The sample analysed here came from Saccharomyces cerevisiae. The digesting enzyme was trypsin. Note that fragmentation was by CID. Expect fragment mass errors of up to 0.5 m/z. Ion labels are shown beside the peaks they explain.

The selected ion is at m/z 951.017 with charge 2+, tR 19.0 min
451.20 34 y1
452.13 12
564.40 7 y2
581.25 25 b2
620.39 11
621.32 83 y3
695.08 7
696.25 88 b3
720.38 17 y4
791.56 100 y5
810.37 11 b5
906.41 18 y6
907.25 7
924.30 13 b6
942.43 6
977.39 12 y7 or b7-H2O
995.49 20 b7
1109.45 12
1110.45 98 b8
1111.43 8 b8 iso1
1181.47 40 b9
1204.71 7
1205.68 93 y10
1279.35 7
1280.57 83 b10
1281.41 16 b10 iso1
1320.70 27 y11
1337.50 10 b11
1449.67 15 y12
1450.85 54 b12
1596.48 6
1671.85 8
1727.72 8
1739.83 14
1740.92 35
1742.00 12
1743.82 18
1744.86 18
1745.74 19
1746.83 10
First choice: [iTRAQ8plex]-FEDGGNADAVGLK[iTRAQ8plex] 0.99
Modifications: an iTRAQ 8-plex tag on the N-terminus and an iTRAQ 8-plex tag on K13
Theoretical neutral mass: 1900.0152 Da
Matched intensity: 80%
Bonds covered: 11 of 12
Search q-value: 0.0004
Protein: [NU+] prion formation protein 1 (NEW1, Q08972)
Protein positions: 1120-1132
Species: Saccharomyces cerevisiae
Measured neutral mass: 1900.019 Da
Stretches of unproven order: none